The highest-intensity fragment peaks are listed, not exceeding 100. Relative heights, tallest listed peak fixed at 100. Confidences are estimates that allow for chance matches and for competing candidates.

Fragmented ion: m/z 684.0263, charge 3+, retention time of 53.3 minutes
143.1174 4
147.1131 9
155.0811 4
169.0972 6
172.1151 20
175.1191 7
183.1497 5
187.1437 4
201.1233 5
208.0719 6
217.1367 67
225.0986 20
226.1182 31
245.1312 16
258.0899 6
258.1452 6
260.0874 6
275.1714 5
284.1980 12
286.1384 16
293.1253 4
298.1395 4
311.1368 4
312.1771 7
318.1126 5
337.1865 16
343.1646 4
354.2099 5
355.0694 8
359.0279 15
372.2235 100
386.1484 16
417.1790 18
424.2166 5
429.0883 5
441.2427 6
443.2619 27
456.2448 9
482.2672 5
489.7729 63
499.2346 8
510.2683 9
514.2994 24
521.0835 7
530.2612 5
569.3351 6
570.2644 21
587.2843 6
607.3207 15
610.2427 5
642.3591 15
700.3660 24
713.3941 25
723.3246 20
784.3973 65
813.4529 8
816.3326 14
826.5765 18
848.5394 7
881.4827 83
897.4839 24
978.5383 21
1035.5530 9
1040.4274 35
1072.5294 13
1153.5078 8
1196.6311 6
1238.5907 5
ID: MIGDLGLLSDGPPAAQAAPQK (0.99)
Modified residues: none; Formula: C89H148N24O29S; Monoisotopic mass: 2049.0565 Da; Explained intensity: 60%; Cleavages seen: 16 of 20; Source protein: Curli production assembly/transport component csgg (CCNA_02207, A0A0H3CBG3); Taxon: Caulobacter vibrioides; Neutral mass: 2049.057 Da
Fragment assignments: 372.22 y(3), 881.48 y(9), 217.14 a(2), 489.77 y(10)^2, 226.12 internal PQ, 443.26 y(4), 713.39 y(7), 514.30 y(5), 700.37 b(7), 978.54 y(10), 417.18 b(4), 286.14 internal IGD, 245.13 b(2), 337.19 internal PPAA, 642.36 y(6), 1072.53 b(11), 284.20 internal LGL, 510.27 internal PAAQAA, 147.11 y(1), 1035.55 y(11), 813.45 b(8), 260.09 internal SDG, 441.24 y(9)^2, 587.28 b(6), 169.10 internal PA, 258.15 y(2)-NH3, 530.26 b(5), 201.12 internal LS, 275.17 y(2), 155.08 internal GP

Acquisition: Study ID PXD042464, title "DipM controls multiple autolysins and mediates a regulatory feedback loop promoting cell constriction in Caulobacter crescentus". Organism of origin: Caulobacter vibrioides. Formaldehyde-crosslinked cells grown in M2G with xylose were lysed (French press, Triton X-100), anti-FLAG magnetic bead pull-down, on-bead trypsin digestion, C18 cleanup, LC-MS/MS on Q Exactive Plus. Sample conditions: strain: NA1000 derivative; material: cells; extract: anti-FLAG co-immunoprecipitation after formaldehyde crosslinking. Proteins were cut into peptides with trypsin. Fragmentation: HCD; instrument: Q Exactive Plus.